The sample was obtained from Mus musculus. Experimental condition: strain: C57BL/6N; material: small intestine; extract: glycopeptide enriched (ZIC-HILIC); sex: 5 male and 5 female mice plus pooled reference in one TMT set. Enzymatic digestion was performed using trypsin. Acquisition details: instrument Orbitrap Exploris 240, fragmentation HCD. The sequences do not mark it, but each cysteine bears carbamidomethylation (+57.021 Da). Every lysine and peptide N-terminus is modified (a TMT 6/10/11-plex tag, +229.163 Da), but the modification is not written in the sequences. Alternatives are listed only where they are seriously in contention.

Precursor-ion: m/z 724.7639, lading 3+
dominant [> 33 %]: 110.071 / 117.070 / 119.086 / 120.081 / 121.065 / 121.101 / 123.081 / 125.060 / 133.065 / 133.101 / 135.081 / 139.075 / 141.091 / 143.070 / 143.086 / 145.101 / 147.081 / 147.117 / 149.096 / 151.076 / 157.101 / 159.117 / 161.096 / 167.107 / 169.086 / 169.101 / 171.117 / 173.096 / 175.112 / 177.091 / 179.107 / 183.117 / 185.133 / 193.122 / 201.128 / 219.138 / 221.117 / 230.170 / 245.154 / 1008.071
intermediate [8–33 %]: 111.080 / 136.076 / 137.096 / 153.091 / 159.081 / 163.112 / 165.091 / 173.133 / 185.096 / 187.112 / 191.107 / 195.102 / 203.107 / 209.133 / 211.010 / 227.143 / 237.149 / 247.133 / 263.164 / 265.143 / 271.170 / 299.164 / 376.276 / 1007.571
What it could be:
1. GCLELIKEAGVQIAGR (0.60)
Precursor neutral mass: 2171.270 Da
Ion assignments:
230.17: cleaved tag